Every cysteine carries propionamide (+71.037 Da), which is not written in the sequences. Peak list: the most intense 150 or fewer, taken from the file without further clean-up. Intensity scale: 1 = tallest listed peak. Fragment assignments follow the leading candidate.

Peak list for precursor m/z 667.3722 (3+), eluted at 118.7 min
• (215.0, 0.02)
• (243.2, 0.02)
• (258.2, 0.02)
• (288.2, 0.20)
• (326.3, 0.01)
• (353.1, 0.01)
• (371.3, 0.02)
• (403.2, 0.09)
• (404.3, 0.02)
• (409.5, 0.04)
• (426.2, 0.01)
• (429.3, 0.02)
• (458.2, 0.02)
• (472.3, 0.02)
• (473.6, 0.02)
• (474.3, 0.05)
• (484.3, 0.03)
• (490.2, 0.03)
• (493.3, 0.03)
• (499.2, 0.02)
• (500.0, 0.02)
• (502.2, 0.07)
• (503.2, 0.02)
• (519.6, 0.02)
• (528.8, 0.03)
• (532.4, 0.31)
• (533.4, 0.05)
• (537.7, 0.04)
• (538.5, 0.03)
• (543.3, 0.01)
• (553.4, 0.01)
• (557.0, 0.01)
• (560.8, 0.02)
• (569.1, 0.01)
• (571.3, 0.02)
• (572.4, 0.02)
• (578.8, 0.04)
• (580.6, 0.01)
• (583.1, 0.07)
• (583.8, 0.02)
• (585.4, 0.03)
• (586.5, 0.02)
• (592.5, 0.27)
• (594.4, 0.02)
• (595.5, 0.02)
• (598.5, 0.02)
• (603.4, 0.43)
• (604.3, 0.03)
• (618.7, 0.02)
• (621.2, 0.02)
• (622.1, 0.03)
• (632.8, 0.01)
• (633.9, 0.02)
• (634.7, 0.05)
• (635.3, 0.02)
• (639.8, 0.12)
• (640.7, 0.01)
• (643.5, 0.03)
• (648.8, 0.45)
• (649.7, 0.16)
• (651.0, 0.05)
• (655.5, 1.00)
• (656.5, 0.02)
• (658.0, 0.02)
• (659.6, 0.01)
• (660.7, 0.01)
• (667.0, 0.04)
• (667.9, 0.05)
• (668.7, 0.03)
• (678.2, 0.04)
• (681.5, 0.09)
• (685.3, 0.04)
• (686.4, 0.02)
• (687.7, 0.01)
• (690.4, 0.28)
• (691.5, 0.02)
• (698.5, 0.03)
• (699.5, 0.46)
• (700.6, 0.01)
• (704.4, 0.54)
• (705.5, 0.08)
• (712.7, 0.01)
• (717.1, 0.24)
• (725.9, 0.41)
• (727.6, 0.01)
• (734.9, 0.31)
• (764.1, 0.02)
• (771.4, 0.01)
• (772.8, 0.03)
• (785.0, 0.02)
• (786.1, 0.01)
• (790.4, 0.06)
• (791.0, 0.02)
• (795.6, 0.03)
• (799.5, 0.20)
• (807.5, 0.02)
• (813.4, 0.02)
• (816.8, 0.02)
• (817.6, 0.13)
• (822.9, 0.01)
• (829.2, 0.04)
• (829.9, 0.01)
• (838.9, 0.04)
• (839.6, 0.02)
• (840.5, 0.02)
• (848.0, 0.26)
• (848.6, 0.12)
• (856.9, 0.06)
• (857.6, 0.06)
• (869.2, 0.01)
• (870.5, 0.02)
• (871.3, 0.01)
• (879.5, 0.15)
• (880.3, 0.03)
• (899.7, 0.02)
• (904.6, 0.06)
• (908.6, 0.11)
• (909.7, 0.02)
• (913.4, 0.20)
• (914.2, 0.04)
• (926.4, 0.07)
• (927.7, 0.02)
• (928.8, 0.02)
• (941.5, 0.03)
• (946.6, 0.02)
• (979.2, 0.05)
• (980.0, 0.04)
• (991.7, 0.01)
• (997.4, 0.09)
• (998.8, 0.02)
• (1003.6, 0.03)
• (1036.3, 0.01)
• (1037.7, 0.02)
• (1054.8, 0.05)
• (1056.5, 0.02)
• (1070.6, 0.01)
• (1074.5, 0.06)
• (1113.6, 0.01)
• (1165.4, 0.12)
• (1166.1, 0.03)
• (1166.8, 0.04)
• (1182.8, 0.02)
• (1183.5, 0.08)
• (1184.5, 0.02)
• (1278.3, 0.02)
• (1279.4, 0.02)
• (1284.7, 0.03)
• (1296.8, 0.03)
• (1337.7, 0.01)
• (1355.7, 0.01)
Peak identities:
- y2 +LR, 288.2
- y3 +D, 403.2
- y4 +E, 532.4
- y5 +A, 603.4
- y6 +T, 704.4
- y7 +L, 817.6
- y8 +E, 946.6
- y9 +G, 1003.6
- y10 +A, 1074.5
- y11^2 +L, 594.4
- y12^2 +L, 651.0
- y16^2, 879.5
- b5, 572.4
- b11^2, 592.5
- b12 +L, 1296.8
- b12^2, 648.8
- b13^2 +T, 699.5
- b14^2 +A, 734.9
- b17^2 +EDL, 913.4
- b8-H2O, 908.6
- b12-H2O^2, 639.8
- b13-H2O^2, 690.4
- b14-H2O^2, 725.9
- b16-H2O^2, 848.0
- b15^2 or y7-H2O, 799.5
- y3 iso1, 404.3
- y4 iso1, 533.4
- y5 iso1, 604.3
- y6 iso1, 705.5
- b8-H2O iso1, 909.7
Sequences that fit:
* ELTLDKLLAGELTAEDLR (prob. 99%)
Modified residues: none
Precursor mass error: +5.5 ppm
Source protein: Propanediol dehydratase small subunit PduE (pduE, A0A4V1GM22)
Location: 59-76
Protein's organism: Eubacterium maltosivorans
Stretches of unproven order: E1-L2, T3-D5

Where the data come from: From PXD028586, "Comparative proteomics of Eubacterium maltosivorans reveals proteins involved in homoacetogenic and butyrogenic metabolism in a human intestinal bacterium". Source organism: Eubacterium maltosivorans. Eubacterium maltosivorans, a human intestinal acetogen, was grown on lactate plus acetate, on H2/CO2, or on glucose to find proteins involved in lactate use and in the Wood-Ljungdahl pathway. Cell proteomes from each growth condition (three biological replicates each) were compared. The sample: material: cells; time: late exponential phase. Enzyme: trypsin. Acquired on LTQ Orbitrap with CID. Expect fragment mass errors of up to 0.5 m/z.